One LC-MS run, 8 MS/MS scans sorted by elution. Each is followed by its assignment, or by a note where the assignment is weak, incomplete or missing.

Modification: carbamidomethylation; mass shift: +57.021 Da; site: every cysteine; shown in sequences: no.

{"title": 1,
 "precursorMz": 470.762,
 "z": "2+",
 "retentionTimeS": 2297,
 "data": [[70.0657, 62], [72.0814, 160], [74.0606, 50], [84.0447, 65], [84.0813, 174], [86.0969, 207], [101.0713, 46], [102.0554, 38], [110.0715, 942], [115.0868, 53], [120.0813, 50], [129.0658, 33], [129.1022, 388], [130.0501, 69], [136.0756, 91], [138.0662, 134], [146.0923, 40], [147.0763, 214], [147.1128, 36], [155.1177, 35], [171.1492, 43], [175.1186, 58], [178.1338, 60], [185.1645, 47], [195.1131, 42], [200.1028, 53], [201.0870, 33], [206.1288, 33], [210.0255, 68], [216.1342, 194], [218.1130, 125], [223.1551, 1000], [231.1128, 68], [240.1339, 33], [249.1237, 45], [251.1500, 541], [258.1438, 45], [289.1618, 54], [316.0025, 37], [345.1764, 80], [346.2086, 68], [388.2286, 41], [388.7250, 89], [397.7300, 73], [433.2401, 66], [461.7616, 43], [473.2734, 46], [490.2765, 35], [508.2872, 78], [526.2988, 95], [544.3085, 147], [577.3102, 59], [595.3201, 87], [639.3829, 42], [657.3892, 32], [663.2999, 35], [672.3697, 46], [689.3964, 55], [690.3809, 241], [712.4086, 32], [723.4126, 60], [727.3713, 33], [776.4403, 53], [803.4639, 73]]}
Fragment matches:
- y1, 147.0763
- y2, 218.1130
- y3, 346.2086
- y4, 433.2401
- y7, 690.3809
- y8, 803.4639
- b2, 251.1500
- b5, 508.2872
- b6, 595.3201
- b7, 723.4126
- b8^2+, 397.7300
- y1-18, 129.0658
- y1-17, 130.0501
- y2-18, 200.1028
- y2-17, 201.0870
- y7-18, 672.3697
- b5-18, 490.2765
- b6-18, 577.3102
- b6-18^2+, 289.1618
- b8-18, 776.4403
- b8-18^2+, 388.7250
- a2, 223.1551
- precursor-18^2+, 461.7616
- SK internal, 216.1342
- IGS-18 internal, 240.1339
- IGS internal, 258.1438
- GSLS internal, 345.1764
- Q-17 immonium, 84.0447
- K-17 immonium, 84.0813
- L/I immonium, 86.0969
- Q immonium, 101.0713
- H immonium, 110.0715
Candidate peptides:
1. HIGSLSKAQ, 99%
Calculated monoisotopic mass: 939.5138 Da | Bonds covered: 6 of 8

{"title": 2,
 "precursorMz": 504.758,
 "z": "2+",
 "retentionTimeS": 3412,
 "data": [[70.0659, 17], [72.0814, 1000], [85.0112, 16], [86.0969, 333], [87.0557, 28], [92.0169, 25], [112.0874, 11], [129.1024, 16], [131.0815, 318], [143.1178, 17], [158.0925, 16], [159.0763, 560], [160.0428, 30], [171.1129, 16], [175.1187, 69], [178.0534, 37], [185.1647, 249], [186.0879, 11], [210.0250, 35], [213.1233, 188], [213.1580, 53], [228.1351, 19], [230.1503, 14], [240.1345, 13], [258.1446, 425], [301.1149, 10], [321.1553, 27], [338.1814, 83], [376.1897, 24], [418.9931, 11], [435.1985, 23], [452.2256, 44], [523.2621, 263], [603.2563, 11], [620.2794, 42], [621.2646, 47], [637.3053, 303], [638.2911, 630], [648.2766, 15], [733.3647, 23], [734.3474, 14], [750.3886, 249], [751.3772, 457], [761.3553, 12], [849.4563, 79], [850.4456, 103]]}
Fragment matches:
- y1, 175.1187
- y2, 338.1814
- y3, 452.2256
- y4, 523.2621
- y5, 638.2911
- y6, 751.3772
- y6^2+, 376.1897
- y7, 850.4456
- b2, 159.0763
- b3, 258.1446
- y1-17, 158.0925
- y2-17, 321.1553
- y3-17, 435.1985
- y5-17, 621.2646
- y6-17, 734.3474
- b3-18, 240.1345
- a2, 131.0815
- a3, 230.1503
- AV-28 internal, 143.1178
- AV internal, 171.1129
- VI-28 internal, 185.1647
- AN internal, 186.0879
- VI internal, 213.1580
- N(+0.98)AN internal, 301.1149
- V immonium, 72.0814
- L/I immonium, 86.0969
- N immonium, 87.0557
- R-17 immonium, 112.0874
Candidate peptides:
1. SAVIN(+0.98)ANYR, 99%
Calculated monoisotopic mass: 1007.5036 Da | Bonds covered: 7 of 8

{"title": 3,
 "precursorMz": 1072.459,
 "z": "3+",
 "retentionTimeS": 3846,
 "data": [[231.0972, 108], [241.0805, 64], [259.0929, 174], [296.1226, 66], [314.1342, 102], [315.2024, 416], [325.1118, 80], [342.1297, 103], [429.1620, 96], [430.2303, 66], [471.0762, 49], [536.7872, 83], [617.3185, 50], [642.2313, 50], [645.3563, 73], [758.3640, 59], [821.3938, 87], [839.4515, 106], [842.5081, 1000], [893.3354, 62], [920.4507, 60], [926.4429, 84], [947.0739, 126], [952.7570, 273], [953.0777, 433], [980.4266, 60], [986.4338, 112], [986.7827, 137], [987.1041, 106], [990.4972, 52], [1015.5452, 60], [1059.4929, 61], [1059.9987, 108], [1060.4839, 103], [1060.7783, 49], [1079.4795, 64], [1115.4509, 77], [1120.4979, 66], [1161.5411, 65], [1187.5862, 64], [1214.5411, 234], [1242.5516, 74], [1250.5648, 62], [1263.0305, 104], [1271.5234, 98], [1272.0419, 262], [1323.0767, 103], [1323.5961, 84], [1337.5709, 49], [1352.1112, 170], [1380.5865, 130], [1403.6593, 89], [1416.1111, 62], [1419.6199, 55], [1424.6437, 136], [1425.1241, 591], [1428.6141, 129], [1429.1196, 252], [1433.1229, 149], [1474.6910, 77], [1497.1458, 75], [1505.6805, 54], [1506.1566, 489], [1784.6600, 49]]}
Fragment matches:
- y3, 315.2024
- y4, 430.2303
- y6, 645.3563
- y10, 1015.5452
- y11^2+, 536.7872
- y12, 1187.5862
- y14, 1403.6593
- y15, 1474.6910
- y18^2+, 920.4507
- y22^2+, 1120.4979
- y24^2+, 1214.5411
- y25^2+, 1272.0419
- y28^2+, 1428.6141
- y29^3+, 986.4338
- b2, 259.0929
- y25-18^2+, 1263.0305
- y28-18^2+, 1419.6199
- b2-18, 241.0805
- b3-18, 342.1297
- a2, 231.0972
- PSE-18 internal, 296.1226
- PSE internal, 314.1342
- PSEN(+0.98) internal, 429.1620
- y28^2+ isotope, 1429.1196
Candidate peptides:
1. EETPSEN(+0.98)GMNNGDHEVASEDGPSSVSKDPAK, 90%
Calculated monoisotopic mass: 3214.3480 Da | Bonds covered: 14 of 30

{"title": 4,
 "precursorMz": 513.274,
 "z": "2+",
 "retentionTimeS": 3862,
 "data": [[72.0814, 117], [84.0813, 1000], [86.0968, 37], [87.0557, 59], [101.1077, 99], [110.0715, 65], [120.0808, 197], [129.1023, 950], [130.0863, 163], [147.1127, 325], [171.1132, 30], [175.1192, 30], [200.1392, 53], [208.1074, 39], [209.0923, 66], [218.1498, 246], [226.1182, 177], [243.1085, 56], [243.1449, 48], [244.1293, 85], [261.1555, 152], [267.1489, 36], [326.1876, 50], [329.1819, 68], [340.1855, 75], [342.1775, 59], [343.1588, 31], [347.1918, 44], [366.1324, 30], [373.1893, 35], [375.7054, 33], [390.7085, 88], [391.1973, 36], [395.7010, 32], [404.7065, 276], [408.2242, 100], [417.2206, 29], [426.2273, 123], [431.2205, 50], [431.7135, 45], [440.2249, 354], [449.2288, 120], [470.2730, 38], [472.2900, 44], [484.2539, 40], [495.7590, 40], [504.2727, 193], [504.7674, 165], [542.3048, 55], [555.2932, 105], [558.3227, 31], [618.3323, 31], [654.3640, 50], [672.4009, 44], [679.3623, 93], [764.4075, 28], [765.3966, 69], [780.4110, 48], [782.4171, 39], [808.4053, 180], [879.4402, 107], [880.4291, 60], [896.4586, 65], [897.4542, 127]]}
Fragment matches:
- y1, 147.1127
- y2, 261.1555
- y3, 408.2242
- y4, 555.2932
- y5, 654.3640
- y6, 782.4171
- y7, 897.4542
- y7^2+, 449.2288
- b2, 244.1293
- b5, 618.3323
- b6, 765.3966
- b7, 879.4402
- b7^2+, 440.2249
- y1-18, 129.1023
- y1-17, 130.0863
- y2-18, 243.1449
- y3-17, 391.1973
- y7-17, 880.4291
- b2-18, 226.1182
- b7-18^2+, 431.2205
- b7-17^2+, 431.7135
- a1, 101.1077
- precursor-18^2+, 504.2727
- precursor-17^2+, 504.7674
- V immonium, 72.0814
- K-17 immonium, 84.0813
- N immonium, 87.0557
- F immonium, 120.0808
Candidate peptides:
1. KN(+0.98)QVFFNK, 80%
2. KNQ(+0.98)VFFNK, 20%
The fragments leave the site open.

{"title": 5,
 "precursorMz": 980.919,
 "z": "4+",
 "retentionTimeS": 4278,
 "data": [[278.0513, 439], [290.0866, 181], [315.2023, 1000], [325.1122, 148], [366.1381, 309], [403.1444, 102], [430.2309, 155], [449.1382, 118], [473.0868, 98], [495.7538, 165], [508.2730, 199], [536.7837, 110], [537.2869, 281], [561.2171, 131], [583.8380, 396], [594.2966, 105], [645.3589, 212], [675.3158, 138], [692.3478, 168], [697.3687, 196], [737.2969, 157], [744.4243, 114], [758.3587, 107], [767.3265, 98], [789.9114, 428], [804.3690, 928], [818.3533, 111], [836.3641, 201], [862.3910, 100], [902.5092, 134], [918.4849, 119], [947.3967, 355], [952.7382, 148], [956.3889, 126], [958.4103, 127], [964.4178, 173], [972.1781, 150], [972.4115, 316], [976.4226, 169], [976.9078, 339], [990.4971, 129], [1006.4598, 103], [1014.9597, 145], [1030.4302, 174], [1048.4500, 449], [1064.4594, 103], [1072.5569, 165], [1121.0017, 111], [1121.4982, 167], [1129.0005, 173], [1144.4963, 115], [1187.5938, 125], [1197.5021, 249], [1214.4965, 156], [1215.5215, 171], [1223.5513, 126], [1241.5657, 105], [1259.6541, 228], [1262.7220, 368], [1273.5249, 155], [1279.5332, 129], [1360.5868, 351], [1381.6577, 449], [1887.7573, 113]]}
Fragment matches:
- y3, 315.2023
- y4, 430.2309
- y6, 645.3589
- y7, 744.4243
- y9, 918.4849
- y10^2+, 508.2730
- y11, 1072.5569
- y11^2+, 536.7837
- y12, 1187.5938
- y12^2+, 594.2966
- y20^2+, 1006.4598
- b4, 403.1444
- b6, 561.2171
- b8, 818.3533
- b9, 947.3967
- b10, 1048.4500
- b15^2+, 767.3265
- b10-18, 1030.4302
- b12-18, 1214.4965
- b12-17, 1215.5215
- precursor-17^4+, 976.4226
- y11^2+ isotope, 537.2869
Candidate peptides:
1. DASEASKEETPSEN(+0.98)GM(+15.99)NNGDHEVASEDGPSSVSKDPAK at M+1, 35%
2. DASEASKEETPSEN(+0.98)GM(+15.99)NN(+0.98)GDHEVASEDGPSSVSKDPAK, 25%
3. DASEASKEETPSENGM(+15.99)N(+0.98)NGDHEVASEDGPSSVSKDPAK at M+1, 20%

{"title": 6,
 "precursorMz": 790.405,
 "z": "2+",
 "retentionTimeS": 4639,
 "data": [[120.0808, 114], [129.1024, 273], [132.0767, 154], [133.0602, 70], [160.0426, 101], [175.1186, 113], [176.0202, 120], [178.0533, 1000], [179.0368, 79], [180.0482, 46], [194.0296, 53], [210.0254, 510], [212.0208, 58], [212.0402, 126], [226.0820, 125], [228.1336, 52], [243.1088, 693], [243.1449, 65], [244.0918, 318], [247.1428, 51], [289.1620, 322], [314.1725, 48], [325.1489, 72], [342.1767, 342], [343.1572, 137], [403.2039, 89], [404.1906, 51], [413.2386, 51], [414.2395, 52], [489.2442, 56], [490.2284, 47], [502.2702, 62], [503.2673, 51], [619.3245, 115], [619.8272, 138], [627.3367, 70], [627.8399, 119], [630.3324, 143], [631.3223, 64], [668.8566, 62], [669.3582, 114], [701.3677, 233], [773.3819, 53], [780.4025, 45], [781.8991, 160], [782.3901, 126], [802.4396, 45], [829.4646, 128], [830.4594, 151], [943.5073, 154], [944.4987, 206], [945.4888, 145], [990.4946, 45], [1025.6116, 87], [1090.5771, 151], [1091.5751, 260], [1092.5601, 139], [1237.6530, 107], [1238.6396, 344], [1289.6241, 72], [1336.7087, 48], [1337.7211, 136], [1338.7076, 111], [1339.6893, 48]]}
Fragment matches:
- y1, 175.1186
- y2, 289.1620
- y3, 403.2039
- y4, 502.2702
- y5, 630.3324
- y6, 701.3677
- y7, 829.4646
- y8, 943.5073
- y9, 1090.5771
- y10, 1237.6530
- y10^2+, 619.3245
- y11, 1336.7087
- y11^2+, 668.8566
- b2, 243.1088
- b3, 342.1767
- b4, 489.2442
- b2-17, 226.0820
- b3-17, 325.1489
- F immonium, 120.0808
- y10^2+ isotope, 619.8272
- y11^2+ isotope, 669.3582
- y9 isotope, 1091.5751
- y11 isotope, 1337.7211
Candidate peptides:
1. NQVFFNKAQVNNR at M+1, 80%

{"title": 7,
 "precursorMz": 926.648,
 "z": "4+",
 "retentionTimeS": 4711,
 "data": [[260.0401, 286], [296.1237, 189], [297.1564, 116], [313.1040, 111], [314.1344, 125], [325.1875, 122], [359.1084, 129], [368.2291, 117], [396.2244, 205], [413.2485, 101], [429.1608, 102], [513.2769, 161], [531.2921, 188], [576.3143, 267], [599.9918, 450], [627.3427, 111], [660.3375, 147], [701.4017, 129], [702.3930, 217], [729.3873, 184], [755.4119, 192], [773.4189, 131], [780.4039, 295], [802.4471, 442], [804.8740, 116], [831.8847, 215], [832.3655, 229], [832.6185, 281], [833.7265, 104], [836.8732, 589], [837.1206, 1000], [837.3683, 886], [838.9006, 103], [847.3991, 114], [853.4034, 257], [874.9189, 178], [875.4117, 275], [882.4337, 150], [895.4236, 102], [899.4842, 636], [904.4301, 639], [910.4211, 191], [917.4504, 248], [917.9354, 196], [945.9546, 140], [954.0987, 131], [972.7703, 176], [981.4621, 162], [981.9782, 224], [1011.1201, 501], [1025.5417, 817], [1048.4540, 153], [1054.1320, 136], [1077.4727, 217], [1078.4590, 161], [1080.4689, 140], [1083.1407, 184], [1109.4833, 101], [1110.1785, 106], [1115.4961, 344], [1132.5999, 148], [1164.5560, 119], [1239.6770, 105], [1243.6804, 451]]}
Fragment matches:
- y7, 802.4471
- y8, 917.4504
- y10, 1132.5999
- y15^2+, 780.4039
- y18^2+, 945.9546
- y19^2+, 981.4621
- y24^3+, 833.7265
- y28^3+, 972.7703
- y29^3+, 1011.1201
- y30^3+, 1054.1320
- y31^3+, 1083.1407
- y32^3+, 1115.4961
- y32^4+, 836.8732
- y32^4+ isotope, 837.1206
- y32^4+ 2nd isotope, 837.3683
Candidate peptides:
1. EETPSEN(+0.98)GMNN(+0.98)GDHEVASEDGPSSVSKDPAKTTER, 55%
2. EETPSEN(+0.98)GMN(+0.98)NGDHEVASEDGPSSVSKDPAKTTER, 10%
3. EETPSENGMN(+0.98)N(+0.98)GDHEVASEDGPSSVSKDPAKTTER, 10%
The fragments leave the site open.

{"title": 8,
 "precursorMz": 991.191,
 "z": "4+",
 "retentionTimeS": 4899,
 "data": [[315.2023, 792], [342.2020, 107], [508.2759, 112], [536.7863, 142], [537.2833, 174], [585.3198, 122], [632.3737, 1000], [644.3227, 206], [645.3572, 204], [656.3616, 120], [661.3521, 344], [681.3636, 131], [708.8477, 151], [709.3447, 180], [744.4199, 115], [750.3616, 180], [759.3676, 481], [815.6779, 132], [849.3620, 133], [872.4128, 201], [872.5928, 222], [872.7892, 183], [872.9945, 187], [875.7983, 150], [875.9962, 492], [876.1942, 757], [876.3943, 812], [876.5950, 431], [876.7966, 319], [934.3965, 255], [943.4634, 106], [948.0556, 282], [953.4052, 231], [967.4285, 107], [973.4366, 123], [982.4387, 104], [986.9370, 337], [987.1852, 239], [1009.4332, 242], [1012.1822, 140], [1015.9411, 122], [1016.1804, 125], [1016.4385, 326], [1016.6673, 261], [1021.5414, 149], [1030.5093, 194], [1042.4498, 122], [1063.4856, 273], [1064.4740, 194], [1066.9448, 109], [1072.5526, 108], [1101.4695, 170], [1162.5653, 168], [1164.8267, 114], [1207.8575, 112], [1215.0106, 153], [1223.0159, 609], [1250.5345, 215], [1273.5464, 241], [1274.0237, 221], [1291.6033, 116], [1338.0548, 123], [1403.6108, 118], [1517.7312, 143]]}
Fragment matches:
- y7, 661.3521
- y11, 1063.4856
- y12, 1162.5653
- y13, 1291.6033
- y20^2+, 1009.4332
- y24^2+, 1223.0159
- y24^3+, 815.6779
- y25^2+, 1273.5464
- y25^3+, 849.3620
- y26^2+, 1338.0548
- y34^3+, 1164.8267
- y36^3+, 1250.5345
- b3, 342.2020
- b5, 585.3198
- b6, 656.3616
- b9, 943.4634
- b10, 1030.5093
- b12^2+, 644.3227
- b13^2+, 708.8477
- b14, 1517.7312
- b14^2+, 759.3676
- y3-18, 315.2023
- b14-18^2+, 750.3616
- precursor-17^4+, 986.9370
- b13^2+ isotope, 709.3447
- precursor-17^4+ isotope, 987.1852
Candidate peptides:
1. VIEKDASEASKEETPSENGMNN(+0.98)GDHEVASEDGPSSVSK, 40%
2. VIEKDASEASKEETPSEN(+0.98)GMNNGDHEVASEDGPSSVSK, 40%
3. VIEKDASEASKEETPSENGMN(+0.98)NGDHEVASEDGPSSVSK, 10%
The fragments leave the site open.

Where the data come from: Peptides were generated by digestion with trypsin. Measurements were performed with Q Exactive as the instrument.